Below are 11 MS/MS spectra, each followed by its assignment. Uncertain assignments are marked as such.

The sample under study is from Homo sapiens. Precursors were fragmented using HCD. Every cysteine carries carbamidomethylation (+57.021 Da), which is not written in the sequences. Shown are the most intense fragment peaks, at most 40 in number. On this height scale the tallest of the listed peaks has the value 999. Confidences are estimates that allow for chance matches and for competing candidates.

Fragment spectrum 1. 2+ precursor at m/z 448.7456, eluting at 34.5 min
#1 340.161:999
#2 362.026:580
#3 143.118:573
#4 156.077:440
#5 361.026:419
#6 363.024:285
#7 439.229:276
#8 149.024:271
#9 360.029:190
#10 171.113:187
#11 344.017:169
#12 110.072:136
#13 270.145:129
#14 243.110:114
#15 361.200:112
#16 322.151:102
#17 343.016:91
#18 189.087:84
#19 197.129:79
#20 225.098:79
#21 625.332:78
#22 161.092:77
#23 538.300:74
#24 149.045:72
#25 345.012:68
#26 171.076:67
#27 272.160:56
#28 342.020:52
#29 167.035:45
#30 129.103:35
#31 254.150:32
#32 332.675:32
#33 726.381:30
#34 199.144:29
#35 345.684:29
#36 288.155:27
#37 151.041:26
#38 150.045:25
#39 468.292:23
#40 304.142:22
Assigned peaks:
- y1+, 156.077
- y2+, 243.110
- y3+, 340.161
- y4+, 439.229
- y5+, 538.300
- y6+, 625.332
- y7+, 726.381
- b2+, 171.113
- b3+, 272.160
- y2-H2O+, 225.098
- y3-H2O+, 322.151
- b3-H2O+, 254.150
- a2+, 143.118
- int. TS-CO, 161.092
- int. TS-H2O, 171.076
- int. TS, 189.087
- int. VP, 197.129
- int. VV, 199.144
- int. TSV-H2O, 270.145
- int. TSV, 288.155
- imm H, 110.072
ID: GITSVVPSH - secure
Molecular formula: C39H65N11O13 | Theoretical neutral mass: 895.4763 Da | Precursor error: +0.4 ppm | Backbone bonds with an ion: 7 of 8 | Residues whose order the peaks leave open: G1-I2

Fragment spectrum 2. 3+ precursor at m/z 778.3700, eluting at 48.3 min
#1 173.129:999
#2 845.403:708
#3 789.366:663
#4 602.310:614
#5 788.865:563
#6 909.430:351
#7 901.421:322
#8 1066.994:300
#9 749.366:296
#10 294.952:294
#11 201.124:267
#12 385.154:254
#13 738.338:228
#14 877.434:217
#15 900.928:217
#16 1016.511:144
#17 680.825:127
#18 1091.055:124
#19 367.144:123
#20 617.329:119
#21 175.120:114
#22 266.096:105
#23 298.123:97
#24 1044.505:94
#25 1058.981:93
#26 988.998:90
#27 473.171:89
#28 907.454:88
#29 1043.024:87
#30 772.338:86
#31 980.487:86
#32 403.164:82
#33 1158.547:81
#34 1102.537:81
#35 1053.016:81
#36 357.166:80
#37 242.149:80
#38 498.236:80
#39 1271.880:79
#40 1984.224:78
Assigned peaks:
- y1+, 175.120
- y5+, 602.310
- y6+, 749.366
- y7+, 877.434
- y10+, 1158.547
- y12++, 680.825
- y13++, 738.338
- y14++, 788.865
- y15++, 845.403
- y16++, 909.430
- y18++, 1016.511
- b3+, 403.164
- y16-NH3++, 900.928
- b3-H2O+, 385.154
- b4-H2O+, 498.236
- int. LQ, 242.149
- y14++ M+1, 789.366
ID: [Acetyl]-VCTLQITDTTGSHQFPAMQR - secure
Molecular formula: C98H157N29O33S2 | Theoretical neutral mass: 2332.0940 Da | Precursor error: -2.5 ppm | Backbone bonds with an ion: 12 of 19 | Residues whose order the peaks leave open: V1-C2, G11-H13, P16-Q19

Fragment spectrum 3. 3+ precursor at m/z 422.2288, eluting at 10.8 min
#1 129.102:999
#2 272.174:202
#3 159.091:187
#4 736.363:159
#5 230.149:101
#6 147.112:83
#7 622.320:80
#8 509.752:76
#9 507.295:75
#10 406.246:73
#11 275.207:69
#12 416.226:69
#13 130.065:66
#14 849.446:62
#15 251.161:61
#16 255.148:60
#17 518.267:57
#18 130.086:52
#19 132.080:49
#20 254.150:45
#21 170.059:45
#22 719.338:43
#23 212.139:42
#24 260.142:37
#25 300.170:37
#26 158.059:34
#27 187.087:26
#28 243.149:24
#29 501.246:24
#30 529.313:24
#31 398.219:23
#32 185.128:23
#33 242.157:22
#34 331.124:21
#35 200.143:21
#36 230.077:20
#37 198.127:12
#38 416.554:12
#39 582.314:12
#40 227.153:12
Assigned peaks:
- y1+, 147.112
- y2+, 275.207
- y3+, 406.246
- y4+, 507.295
- y4++, 254.150
- y5+, 622.320
- y6+, 736.363
- y7+, 849.446
- y8++, 518.267
- y9++, 582.314
- b2+, 230.149
- b3+, 416.226
- b4+, 529.313
- y1-H2O+, 129.102
- y1-NH3+, 130.086
- y6-NH3+, 719.338
- y8-NH3++, 509.752
- b2-H2O+, 212.139
- b3-H2O+, 398.219
- precursor-NH3+++, 416.554
- int. ND, 230.077
- int. MK, 260.142
- int. WI-CO, 272.174
- int. WI, 300.170
- int. NDT, 331.124
- imm W, 159.091
ID: TKWINDTMKK - secure
Molecular formula: C56H93N15O16S | Theoretical neutral mass: 1263.6645 Da | Precursor error: +0.0 ppm | Backbone bonds with an ion: 9 of 9 | Residues whose order the peaks leave open: none

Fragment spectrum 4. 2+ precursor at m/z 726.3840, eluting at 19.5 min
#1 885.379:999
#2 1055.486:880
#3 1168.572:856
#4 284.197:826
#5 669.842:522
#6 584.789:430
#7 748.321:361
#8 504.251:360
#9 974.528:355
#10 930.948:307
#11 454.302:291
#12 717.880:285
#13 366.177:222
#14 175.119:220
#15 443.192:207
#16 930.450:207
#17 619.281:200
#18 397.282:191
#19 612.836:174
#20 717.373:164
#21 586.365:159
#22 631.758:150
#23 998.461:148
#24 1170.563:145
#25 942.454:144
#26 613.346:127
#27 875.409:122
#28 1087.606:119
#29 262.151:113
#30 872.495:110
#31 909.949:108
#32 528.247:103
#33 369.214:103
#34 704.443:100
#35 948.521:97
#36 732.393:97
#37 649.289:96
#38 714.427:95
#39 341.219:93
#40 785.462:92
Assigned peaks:
- y1+, 175.119
- y4+, 504.251
- y5+, 619.281
- y6+, 748.321
- y7+, 885.379
- y7++, 443.192
- y8+, 998.461
- y9+, 1055.486
- y9++, 528.247
- y10+, 1168.572
- y10++, 584.789
- b2+, 284.197
- b3+, 397.282
- b4+, 454.302
- b6+, 704.443
- b8+, 948.521
- precursor-H2O++, 717.373
- precursor-H2O++ M+1, 717.880
ID: [Acetyl]-IKLGIHEDSQNR - probable; alternatively IK[Acetyl]LGIHEDSQNR - outside chance
The fragments leave the site open.
Molecular formula: C61H102N20O21 | Theoretical neutral mass: 1450.7528 Da | Precursor error: +0.4 ppm | Backbone bonds with an ion: 8 of 11 | Residues whose order the peaks leave open: I1-K2, S9-N11

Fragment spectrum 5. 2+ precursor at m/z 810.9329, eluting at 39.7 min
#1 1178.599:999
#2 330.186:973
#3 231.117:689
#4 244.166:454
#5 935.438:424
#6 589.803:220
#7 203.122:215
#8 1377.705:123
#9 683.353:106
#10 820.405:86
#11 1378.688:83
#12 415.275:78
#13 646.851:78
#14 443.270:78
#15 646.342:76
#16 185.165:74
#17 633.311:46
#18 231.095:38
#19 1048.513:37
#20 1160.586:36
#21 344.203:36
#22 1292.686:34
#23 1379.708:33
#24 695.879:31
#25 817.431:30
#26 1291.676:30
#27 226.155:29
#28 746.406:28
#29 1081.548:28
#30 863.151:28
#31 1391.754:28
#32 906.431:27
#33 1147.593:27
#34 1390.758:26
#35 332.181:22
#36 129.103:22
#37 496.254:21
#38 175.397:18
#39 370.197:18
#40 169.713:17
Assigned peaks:
- y2+, 244.166
- y4+, 496.254
- y5+, 633.311
- y6+, 746.406
- y7+, 817.431
- y9+, 1081.548
- y10+, 1178.599
- y10++, 589.803
- y11+, 1291.676
- y11++, 646.342
- y12+, 1390.758
- y12++, 695.879
- b2+, 231.117
- b3+, 330.186
- b4+, 443.270
- b12+, 1377.705
- y1-H2O+, 129.103
- y2-H2O+, 226.155
- y10-H2O+, 1160.586
- a2+, 203.122
- a4+, 415.275
- int. PTYALH, 683.353
- y11+ M+1, 1292.686
- y12+ M+1, 1391.754
ID: MVVIPTYALHHDPK - secure
Molecular formula: C75H117N19O19S | Theoretical neutral mass: 1619.8494 Da | Precursor error: +1.1 ppm | Backbone bonds with an ion: 9 of 13 | Residues whose order the peaks leave open: M1-V2, T6-Y7, H11-D12, P13-K14

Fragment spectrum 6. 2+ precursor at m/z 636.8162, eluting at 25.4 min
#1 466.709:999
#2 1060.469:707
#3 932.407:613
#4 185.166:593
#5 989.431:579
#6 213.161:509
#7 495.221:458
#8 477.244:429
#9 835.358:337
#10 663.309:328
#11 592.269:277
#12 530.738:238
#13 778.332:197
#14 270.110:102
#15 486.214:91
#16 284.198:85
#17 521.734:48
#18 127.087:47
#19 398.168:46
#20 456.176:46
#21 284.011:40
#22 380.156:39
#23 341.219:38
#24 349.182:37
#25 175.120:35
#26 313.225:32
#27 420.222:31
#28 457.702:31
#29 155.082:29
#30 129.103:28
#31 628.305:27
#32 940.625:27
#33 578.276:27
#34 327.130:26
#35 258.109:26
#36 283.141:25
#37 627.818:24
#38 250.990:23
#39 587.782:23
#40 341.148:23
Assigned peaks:
- y1+, 175.120
- y3+, 349.182
- y4+, 420.222
- y5+, 477.244
- y6+, 592.269
- y7+, 663.309
- y8+, 778.332
- y9+, 835.358
- y10+, 932.407
- y10++, 466.709
- y11+, 989.431
- y11++, 495.221
- y12+, 1060.469
- y12++, 530.738
- b2+, 213.161
- b3+, 284.198
- b4+, 341.219
- y10-H2O++, 457.702
- y11-H2O++, 486.214
- y12-H2O++, 521.734
- y13-H2O++, 578.276
- a2+, 185.166
- a4+, 313.225
- precursor-NH3++, 628.305
- int. GP-CO, 127.087
- int. GP, 155.082
- int. PGD, 270.110
- int. AGPG, 283.141
- int. GPGD, 327.130
- int. PGDA, 341.148
- int. PGDAD, 456.176
ID: VLAGPGDADGASSR - secure
Molecular formula: C51H85N17O21 | Theoretical neutral mass: 1271.6106 Da | Precursor error: +5.7 ppm | Backbone bonds with an ion: 11 of 13 | Residues whose order the peaks leave open: V1-L2

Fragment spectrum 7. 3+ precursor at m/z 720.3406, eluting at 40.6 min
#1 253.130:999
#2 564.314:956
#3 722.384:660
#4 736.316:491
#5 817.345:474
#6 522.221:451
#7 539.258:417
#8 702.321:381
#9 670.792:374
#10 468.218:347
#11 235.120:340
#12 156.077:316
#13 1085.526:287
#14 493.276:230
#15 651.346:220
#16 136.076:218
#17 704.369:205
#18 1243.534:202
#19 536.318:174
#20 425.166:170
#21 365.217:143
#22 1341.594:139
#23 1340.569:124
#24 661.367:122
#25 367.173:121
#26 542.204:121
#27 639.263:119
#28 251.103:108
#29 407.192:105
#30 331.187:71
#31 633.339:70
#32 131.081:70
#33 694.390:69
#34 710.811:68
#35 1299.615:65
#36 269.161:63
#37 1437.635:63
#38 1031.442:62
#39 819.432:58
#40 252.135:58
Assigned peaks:
- y1+, 156.077
- y2+, 253.130
- y3+, 367.173
- y4+, 468.218
- y5+, 539.258
- y6+, 702.321
- y7+, 817.345
- y9+, 1031.442
- y11+, 1243.534
- y12+, 1340.569
- y12++, 670.792
- y13+, 1437.635
- b7+, 651.346
- b8+, 722.384
- b9+, 819.432
- y2-H2O+, 235.120
- y13-NH3++, 710.811
- b7-H2O+, 633.339
- b8-H2O+, 704.369
- a2+, 131.081
- a8+, 694.390
- int. PPG, 252.135
- int. PPGL, 365.217
- int. PPPD, 407.192
- int. PPDD, 425.166
- int. PPGLQ, 493.276
- int. PPPDD, 522.221
- int. PPGLQA, 564.314
- int. PPDDVD, 639.263
- imm Y, 136.076
ID: SAPPGLQAPPPDDVDYATNPH - secure
Molecular formula: C95H139N25O33 | Theoretical neutral mass: 2157.9967 Da | Precursor error: +1.5 ppm | Backbone bonds with an ion: 12 of 20 | Residues whose order the peaks leave open: S1-Q7, P11-D12, D13-V14

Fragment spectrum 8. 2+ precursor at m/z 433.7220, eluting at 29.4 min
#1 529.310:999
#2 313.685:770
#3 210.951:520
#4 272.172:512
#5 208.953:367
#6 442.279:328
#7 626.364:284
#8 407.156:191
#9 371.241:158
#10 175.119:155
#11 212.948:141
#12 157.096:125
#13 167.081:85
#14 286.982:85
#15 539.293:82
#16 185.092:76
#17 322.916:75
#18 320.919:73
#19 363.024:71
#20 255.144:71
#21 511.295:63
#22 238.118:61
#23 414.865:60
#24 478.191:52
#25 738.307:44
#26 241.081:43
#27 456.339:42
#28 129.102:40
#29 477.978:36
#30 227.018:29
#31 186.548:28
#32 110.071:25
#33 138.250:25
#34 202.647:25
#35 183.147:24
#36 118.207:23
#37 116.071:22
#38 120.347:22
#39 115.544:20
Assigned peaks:
- y1+, 175.119
- y2+, 272.172
- y3+, 371.241
- y4+, 442.279
- y5+, 529.310
- y6+, 626.364
- y6++, 313.685
- b2+, 241.081
- y2-NH3+, 255.144
- y5-H2O+, 511.295
- b4-H2O+, 407.156
- b5-H2O+, 478.191
- int. PS-CO, 157.096
- int. PS-H2O, 167.081
- int. PS, 185.092
ID: [Gln->pyro-Glu]-QEPSAVPR - secure
Molecular formula: C37H59N11O13 | Theoretical neutral mass: 865.4294 Da | Precursor error: +0.1 ppm | Backbone bonds with an ion: 6 of 7 | Residues whose order the peaks leave open: Q1-E2

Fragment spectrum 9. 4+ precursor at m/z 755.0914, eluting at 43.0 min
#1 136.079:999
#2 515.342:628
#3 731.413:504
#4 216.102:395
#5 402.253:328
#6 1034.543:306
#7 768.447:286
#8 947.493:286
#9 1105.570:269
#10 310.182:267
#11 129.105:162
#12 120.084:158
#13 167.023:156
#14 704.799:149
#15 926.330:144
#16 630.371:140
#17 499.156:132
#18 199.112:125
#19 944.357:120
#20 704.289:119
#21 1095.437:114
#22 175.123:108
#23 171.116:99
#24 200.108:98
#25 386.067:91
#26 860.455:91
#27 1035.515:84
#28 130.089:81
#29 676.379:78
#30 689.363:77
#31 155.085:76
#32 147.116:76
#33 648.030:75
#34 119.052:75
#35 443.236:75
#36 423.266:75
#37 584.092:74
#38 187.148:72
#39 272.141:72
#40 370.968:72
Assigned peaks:
- y1+, 175.123
- y3+, 402.253
- y4+, 515.342
- y5+, 630.371
- y6+, 731.413
- y7+, 860.455
- y8+, 947.493
- y9+, 1034.543
- y10+, 1105.570
- y2-NH3+, 272.141
- int. GAA, 200.108
- imm Y, 136.079
ID: GSQNIAEASSYAGEGYGAAQASSETDLLNR - uncertain

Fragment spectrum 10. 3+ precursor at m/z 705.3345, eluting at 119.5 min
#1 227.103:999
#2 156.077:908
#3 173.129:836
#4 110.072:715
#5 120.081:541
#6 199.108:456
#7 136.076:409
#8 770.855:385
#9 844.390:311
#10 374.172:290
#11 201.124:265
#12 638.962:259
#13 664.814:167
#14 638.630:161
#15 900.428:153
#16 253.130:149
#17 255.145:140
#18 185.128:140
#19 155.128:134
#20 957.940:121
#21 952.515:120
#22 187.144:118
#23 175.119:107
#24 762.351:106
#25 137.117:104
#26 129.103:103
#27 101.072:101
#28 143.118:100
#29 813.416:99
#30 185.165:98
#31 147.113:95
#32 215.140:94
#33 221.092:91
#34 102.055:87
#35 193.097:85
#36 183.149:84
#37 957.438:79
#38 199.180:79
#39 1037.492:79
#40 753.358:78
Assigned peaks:
- y1+, 156.077
- y2+, 255.145
- y7+, 813.416
- y9+, 1037.492
- y12++, 664.814
- y14++, 770.855
- y15++, 844.390
- y17++, 957.438
- y17+++, 638.630
- b2+, 201.124
- y14-NH3++, 762.351
- a2+, 173.129
- int. LT-CO, 187.144
- int. PE-CO, 199.108
- int. LT, 215.140
- int. PE, 227.103
- int. PEF, 374.172
- imm Q, 101.072
- imm E, 102.055
- imm H, 110.072
- imm F, 120.081
- y17+++ M+1, 638.962
- y17++ M+1, 957.940
ID: SLPEFPDSGFHSSLTEQVH - secure
Molecular formula: C94H136N24O32 | Theoretical neutral mass: 2112.9752 Da | Precursor error: +3.0 ppm | Backbone bonds with an ion: 8 of 18 | Residues whose order the peaks leave open: S1-L2, P3-E4, P6-D7, S8-F10, H11-S12, S13-Q17

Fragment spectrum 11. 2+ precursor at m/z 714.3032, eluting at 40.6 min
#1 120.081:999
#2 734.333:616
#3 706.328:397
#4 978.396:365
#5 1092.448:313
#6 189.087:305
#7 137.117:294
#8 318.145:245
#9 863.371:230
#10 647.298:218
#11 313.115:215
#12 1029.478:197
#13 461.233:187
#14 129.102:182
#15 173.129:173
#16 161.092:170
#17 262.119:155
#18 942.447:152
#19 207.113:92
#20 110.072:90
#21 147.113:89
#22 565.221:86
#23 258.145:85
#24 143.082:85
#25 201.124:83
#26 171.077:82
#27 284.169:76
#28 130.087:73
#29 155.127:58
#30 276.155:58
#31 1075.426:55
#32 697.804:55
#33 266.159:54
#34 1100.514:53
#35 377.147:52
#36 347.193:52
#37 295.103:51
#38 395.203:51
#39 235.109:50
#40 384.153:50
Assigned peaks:
- y1+, 147.113
- y2+, 276.155
- y3+, 347.193
- y4+, 461.233
- y6+, 647.298
- y7+, 734.333
- y8+, 863.371
- y9+, 978.396
- y10+, 1092.448
- b2+, 189.087
- b5+, 565.221
- y1-H2O+, 129.102
- y1-NH3+, 130.087
- y2-H2O+, 258.145
- y10-NH3+, 1075.426
- b2-H2O+, 171.077
- b3-H2O+, 318.145
- a2+, 161.092
- int. SF-CO, 207.113
- int. SF, 235.109
- int. FN, 262.119
- int. FND, 377.147
- imm F, 120.081
ID: TSFNDESGENAEK - secure
Molecular formula: C57H86N16O27 | Theoretical neutral mass: 1426.5848 Da | Precursor error: +4.9 ppm | Backbone bonds with an ion: 10 of 12 | Residues whose order the peaks leave open: T1-S2, G8-E9